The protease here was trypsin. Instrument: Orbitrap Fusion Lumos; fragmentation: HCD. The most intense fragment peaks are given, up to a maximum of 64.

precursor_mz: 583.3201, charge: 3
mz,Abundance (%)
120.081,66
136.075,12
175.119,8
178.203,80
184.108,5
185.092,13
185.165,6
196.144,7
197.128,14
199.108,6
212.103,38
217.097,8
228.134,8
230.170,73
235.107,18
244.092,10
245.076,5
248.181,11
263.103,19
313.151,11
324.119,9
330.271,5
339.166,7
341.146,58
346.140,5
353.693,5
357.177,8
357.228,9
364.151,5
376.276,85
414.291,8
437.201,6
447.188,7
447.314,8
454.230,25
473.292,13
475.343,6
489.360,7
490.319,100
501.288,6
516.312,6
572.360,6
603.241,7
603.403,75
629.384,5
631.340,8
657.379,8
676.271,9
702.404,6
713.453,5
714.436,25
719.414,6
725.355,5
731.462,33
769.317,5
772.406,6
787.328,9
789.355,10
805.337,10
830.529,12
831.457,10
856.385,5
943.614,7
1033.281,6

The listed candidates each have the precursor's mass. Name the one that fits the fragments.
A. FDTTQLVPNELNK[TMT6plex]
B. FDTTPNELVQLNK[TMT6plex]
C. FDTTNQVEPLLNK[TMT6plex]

Candidate B: FDTTPNELVQLNK[TMT6plex].

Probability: 0.99
Peak annotations:
y2: 490.319
y1: 376.276
y3: 603.403
intact tag: 230.170
immonium F: 120.081
PNE internal: 341.146
PN internal: 212.103
y4: 731.462
PNEL internal: 454.230
y4-NH3: 714.436
b2: 263.103
a2: 235.107
y2-NH3: 473.292
y5: 830.529
TPN internal: 313.151
b7: 805.337
NE internal: 244.092
b7-H2O: 787.328
NEL internal: 357.177
VQ internal: 228.134
NEL-H2O internal: 339.166
y6: 943.614
b4-H2O: 447.188
TP internal: 199.108
y4-H2O: 713.453
b3-H2O: 346.140
b3: 364.151
PN-CO internal: 184.108